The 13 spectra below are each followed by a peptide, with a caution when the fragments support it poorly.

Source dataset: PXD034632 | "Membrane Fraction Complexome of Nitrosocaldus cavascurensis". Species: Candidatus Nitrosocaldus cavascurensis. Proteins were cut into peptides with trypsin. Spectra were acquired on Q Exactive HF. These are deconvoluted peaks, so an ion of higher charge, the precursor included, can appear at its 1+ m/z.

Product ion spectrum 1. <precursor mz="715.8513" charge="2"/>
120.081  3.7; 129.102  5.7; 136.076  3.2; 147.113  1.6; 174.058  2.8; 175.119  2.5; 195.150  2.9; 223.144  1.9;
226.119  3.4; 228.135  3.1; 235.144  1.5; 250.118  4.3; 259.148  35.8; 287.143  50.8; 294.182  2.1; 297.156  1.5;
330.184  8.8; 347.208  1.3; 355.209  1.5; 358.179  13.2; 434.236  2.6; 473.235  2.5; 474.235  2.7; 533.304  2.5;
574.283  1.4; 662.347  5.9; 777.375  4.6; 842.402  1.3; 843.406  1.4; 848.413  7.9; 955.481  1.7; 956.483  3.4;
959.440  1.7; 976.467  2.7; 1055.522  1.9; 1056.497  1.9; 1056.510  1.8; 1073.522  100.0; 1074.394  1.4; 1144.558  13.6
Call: (+26)-M(ox)LAPQADEVTASR
Confidence: 0.90
Labelled peaks: 1073.522: y10; 287.143: b2; 259.148: a2; 1144.558: y11; 358.179: b3; 330.184: a3; 848.413: y8; 662.347: y6; 777.375: y7; 226.119: int PQ; 174.058: b1; 976.467: y9; 434.236: y4; 175.119: y1; 533.304: y5; 294.182: b3-CH4SO; 1056.497: y10-NH3; 223.144: b2-CH4SO; 959.440: y9-NH3; 297.156: int APQ

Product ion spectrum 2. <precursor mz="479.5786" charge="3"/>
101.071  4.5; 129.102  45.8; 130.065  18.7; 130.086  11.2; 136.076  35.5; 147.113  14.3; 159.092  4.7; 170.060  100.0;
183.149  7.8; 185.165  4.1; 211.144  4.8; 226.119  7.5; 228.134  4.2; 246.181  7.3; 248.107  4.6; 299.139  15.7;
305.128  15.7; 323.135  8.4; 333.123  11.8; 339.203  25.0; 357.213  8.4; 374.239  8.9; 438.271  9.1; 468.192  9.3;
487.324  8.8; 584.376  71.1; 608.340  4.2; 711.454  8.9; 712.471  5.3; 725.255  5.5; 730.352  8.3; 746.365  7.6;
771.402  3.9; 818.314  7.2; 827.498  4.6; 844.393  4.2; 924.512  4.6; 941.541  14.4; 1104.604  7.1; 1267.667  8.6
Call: not identified

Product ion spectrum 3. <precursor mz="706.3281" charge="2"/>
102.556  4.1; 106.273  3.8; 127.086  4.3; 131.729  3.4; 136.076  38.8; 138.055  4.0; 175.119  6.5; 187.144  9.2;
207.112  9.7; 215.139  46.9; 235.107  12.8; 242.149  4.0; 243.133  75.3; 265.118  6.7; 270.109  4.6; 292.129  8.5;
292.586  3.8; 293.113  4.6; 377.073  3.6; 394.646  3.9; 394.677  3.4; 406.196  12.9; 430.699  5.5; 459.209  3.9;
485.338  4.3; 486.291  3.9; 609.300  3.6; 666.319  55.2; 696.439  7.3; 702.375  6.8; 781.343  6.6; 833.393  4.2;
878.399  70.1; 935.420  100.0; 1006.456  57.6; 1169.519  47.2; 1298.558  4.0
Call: IEYAGPDGT(fo)FGTR
Confidence: 0.45
Also possible: IEYAGPDGTFGT(fo)R - 0.45
Labelled peaks, taking the likeliest candidate: 935.420: y9; 243.133: b2; 878.399: y8; 1006.456: y10; 666.319: y6; 1169.519: y11; 215.139: a2; 136.076: Y immonium; 406.196: b3; 235.107: int YA; 207.112: int YA-CO; 292.129: int YAG; 265.118: int EY-CO; 781.343: y7; 175.119: y1; 430.699: y8-H2O++; 270.109: int GPD; 293.113: int EY; 1298.558: y12; 459.209: y9-H2O++; 609.300: y5

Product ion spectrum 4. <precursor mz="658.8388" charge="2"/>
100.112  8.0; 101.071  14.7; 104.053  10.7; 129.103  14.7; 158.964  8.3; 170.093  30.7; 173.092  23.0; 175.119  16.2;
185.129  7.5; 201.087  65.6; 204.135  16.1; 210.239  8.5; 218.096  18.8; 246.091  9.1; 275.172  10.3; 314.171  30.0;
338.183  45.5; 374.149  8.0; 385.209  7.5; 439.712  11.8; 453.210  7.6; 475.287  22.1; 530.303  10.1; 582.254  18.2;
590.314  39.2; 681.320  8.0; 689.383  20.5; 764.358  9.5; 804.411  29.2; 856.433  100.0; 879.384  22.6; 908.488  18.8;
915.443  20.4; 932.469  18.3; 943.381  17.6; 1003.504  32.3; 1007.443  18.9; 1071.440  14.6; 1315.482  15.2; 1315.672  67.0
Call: AELAQDVN(deam)SLAGK
Confidence: 0.99
Labelled peaks: 201.087: b2; 590.314: y6; 1003.504: y10; 314.171: b3; 804.411: y8; 173.092: a2; 475.287: y5; 689.383: y7; 915.443: y9-NH3; 932.469: y9; 204.135: y2; 101.071: Q immonium; 129.103: y1-H2O; 275.172: y3; 385.209: b4

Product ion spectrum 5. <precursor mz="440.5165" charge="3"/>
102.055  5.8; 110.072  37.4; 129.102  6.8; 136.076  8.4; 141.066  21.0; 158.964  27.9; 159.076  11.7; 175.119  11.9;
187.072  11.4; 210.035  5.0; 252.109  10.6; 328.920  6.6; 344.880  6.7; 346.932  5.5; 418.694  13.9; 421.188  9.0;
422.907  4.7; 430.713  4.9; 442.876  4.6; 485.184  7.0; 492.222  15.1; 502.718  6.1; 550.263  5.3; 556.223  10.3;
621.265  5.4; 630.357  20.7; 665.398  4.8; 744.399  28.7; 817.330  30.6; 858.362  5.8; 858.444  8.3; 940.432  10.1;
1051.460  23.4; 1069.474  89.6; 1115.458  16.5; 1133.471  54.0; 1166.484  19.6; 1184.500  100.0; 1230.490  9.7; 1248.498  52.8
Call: ADERYEAM(ox)M(diox)R
Confidence: 0.90
Labelled peaks: 1184.500: y9-CH4SO; 1069.474: y8-CH4SO; 1133.471: y8; 1248.498: y9; 1115.458: y8-H2O; 492.222: y4-CH4SO; 175.119: y1; 159.076: a2; 187.072: b2; 556.223: y4; 940.432: y7-CH4SO; 1230.490: y9-H2O; 421.188: y3-CH4SO; 136.076: Y immonium; 485.184: y3; 502.718: y7++; 102.055: E immonium; 621.265: y5-CH4SO

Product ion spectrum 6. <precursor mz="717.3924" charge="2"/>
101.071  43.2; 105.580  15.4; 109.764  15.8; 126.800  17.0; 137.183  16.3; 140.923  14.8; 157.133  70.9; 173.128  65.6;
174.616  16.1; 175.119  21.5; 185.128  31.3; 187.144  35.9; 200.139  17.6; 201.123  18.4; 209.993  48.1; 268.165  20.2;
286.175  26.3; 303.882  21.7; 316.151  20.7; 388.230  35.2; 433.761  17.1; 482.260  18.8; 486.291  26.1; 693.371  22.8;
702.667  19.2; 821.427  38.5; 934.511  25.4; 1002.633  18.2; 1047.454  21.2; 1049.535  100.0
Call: IATVDLQQFATAR
Confidence: 0.99
Labelled peaks: 1049.535: y9; 157.133: a2; 173.128: int TV-CO; 101.071: Q immonium; 821.427: y7; 185.128: b2; 286.175: b3; 934.511: y8; 693.371: y6; 175.119: y1; 316.151: int TVD; 268.165: b3-H2O; 482.260: b5-H2O; 201.123: int TV

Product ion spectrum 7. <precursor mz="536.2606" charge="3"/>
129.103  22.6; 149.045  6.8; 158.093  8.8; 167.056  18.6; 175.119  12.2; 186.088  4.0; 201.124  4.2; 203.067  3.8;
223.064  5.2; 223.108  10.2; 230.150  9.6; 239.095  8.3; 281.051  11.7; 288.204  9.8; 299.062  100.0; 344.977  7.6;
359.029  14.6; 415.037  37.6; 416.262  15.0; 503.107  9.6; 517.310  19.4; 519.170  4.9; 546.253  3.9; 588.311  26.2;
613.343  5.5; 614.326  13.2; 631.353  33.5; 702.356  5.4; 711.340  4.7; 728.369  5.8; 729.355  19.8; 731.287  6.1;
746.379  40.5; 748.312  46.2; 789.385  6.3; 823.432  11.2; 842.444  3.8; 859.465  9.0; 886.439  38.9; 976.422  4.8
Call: TKSDNSDLDNTQIR
Confidence: 0.98
Labelled peaks: 748.312: b7; 746.379: y6; 631.353: y5; 729.355: y6-NH3; 517.310: y4; 416.262: y3; 614.326: y5-NH3; 175.119: y1; 288.204: y2; 230.150: b2; 859.465: y7; 158.093: y1-NH3; 731.287: b7-NH3; 728.369: y6-H2O; 613.343: y5-H2O; 976.422: b9; 546.253: b5; 842.444: y7-NH3; 203.067: int SD

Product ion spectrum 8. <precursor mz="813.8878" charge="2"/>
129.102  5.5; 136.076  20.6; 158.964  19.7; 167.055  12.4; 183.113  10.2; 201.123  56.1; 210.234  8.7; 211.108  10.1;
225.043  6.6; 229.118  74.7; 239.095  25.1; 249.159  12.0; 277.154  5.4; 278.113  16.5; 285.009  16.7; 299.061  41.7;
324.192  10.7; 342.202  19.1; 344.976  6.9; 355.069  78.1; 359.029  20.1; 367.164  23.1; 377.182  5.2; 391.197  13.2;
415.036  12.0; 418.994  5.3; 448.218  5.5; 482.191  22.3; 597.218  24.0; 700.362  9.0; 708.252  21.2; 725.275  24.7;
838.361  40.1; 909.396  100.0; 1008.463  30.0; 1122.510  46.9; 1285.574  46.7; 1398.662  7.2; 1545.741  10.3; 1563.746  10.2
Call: EVIYNVALQDDGM(diox)K
Confidence: 0.90
Labelled peaks: 909.396: y8; 229.118: b2; 201.123: a2; 1122.510: y10; 1285.574: y11; 838.361: y7; 1008.463: y9; 725.275: y6; 597.218: y5; 367.164: y3; 482.191: y4; 708.252: y6-NH3; 136.076: Y immonium; 342.202: b3; 278.113: int YN; 391.197: int IYN; 249.159: int IY-CO; 324.192: b3-H2O; 211.108: b2-H2O; 700.362: b6-H2O; 1398.662: y12; 129.102: y1-H2O; 448.218: int YNVA; 277.154: int IY; 377.182: int YNV

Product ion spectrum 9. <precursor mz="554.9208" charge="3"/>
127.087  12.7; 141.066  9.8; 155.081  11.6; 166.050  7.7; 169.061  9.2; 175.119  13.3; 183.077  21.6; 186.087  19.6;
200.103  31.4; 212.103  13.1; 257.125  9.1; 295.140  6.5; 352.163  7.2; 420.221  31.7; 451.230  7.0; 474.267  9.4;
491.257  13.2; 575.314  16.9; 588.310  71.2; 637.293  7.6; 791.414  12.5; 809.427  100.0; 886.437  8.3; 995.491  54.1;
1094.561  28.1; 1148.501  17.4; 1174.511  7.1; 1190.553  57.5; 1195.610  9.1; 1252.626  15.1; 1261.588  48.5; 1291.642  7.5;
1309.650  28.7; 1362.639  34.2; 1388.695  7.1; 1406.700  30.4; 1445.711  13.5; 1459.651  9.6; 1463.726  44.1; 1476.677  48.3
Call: ANADTSGVFVAM(ox)HNGR
Confidence: 0.45
Labelled peaks: 186.087: b2; 175.119: y1; 169.061: b2-NH3; 257.125: b3

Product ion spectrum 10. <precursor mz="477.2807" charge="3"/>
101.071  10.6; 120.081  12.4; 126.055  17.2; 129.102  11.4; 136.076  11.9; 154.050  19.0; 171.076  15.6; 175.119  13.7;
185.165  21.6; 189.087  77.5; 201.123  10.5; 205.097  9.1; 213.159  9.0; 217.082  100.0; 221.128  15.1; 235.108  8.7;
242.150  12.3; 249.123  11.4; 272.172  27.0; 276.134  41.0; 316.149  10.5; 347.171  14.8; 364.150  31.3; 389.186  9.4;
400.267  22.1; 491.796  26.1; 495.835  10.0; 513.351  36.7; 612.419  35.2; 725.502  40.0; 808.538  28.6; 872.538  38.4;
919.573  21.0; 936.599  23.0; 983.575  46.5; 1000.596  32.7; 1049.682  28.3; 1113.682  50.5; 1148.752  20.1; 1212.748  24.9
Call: SEVLQM(ox)LVLKPR picked at isotope +1
Confidence: 0.99
Labelled peaks: 217.082: b2; 189.087: a2; 1113.682: y9; 983.575: y8-NH3; 725.502: y6; 872.538: y7; 513.351: y4; 612.419: y5; 1000.596: y8; 808.538: y7-CH4SO; 1049.682: y9-CH4SO; 272.172: y2; 1212.748: y10; 936.599: y8-CH4SO; 400.267: y3; 185.165: int VL-CO; 1148.752: y10-CH4SO; 175.119: y1; 242.150: int LQ; 101.071: Q immonium; 316.149: b3; 389.186: int LQM(ox); 213.159: int VL

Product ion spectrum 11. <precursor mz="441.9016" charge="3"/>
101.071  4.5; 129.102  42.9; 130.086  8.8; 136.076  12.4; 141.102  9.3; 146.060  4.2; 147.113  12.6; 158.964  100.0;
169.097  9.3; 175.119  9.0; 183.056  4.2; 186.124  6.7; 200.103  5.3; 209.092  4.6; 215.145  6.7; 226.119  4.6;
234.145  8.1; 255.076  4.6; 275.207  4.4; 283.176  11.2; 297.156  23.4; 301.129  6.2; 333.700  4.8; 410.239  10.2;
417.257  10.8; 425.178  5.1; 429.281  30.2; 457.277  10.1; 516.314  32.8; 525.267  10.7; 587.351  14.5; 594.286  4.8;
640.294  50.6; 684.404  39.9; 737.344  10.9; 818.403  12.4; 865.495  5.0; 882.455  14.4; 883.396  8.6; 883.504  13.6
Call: PAQLDDPASPGKK
Confidence: 0.99
Labelled peaks: 640.294: b6; 129.102: y1-H2O; 684.404: y7; 516.314: y5; 429.281: y4; 297.156: b3; 587.351: y6; 147.113: y1; 283.176: int PGK; 737.344: b7; 525.267: b5; 410.239: b4; 141.102: a2; 169.097: b2; 130.086: y1-NH3; 186.124: int GK; 215.145: y4++; 200.103: int AQ; 333.700: y7-H2O++; 101.071: Q immonium; 275.207: y2

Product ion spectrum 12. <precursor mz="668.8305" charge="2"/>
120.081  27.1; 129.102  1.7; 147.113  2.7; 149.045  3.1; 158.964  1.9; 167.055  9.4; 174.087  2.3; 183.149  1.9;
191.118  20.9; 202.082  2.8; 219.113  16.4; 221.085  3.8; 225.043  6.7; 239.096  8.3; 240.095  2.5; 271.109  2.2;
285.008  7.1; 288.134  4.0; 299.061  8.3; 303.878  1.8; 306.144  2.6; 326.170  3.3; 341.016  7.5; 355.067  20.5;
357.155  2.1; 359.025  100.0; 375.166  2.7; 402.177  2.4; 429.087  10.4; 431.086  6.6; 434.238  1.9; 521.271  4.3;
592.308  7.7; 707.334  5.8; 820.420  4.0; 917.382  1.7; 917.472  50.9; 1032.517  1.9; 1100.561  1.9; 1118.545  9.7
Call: FASNPLDASTWK
Confidence: 0.99
Labelled peaks: 917.472: y8; 120.081: F immonium; 191.118: a2; 219.113: b2; 1118.545: y10; 592.308: y5; 707.334: y6; 521.271: y4; 288.134: b3-H2O; 820.420: y7; 326.170: int PLD; 202.082: int SN; 147.113: y1; 375.166: int STW; 306.144: b3; 402.177: b4-H2O; 174.087: int SN-CO; 357.155: int STW-H2O; 434.238: y3; 129.102: y1-H2O

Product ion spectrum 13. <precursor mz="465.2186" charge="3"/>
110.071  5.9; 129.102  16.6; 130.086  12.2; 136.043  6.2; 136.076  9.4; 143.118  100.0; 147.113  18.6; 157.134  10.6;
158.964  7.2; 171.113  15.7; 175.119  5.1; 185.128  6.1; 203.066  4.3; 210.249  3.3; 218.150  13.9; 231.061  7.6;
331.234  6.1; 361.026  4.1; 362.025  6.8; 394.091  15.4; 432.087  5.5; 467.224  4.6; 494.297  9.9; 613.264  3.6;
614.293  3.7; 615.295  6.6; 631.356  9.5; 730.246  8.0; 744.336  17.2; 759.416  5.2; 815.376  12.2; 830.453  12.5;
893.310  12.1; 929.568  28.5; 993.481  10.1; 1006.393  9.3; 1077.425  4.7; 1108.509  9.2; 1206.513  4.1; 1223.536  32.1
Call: GIDDM(diox)AQHYLAK
Confidence: 0.90
Labelled peaks: 143.118: a2; 1223.536: y10; 147.113: y1; 129.102: y1-H2O; 171.113: b2; 394.091: int DDM(diox); 218.150: y2; 830.453: y7; 130.086: y1-NH3; 157.134: int LA-CO; 993.481: y8; 494.297: y4; 631.356: y5; 136.076: Y immonium; 1108.509: y9; 231.061: int DD; 331.234: y3; 185.128: int LA; 110.071: H immonium; 759.416: y6; 203.066: int DD-CO; 1206.513: y10-NH3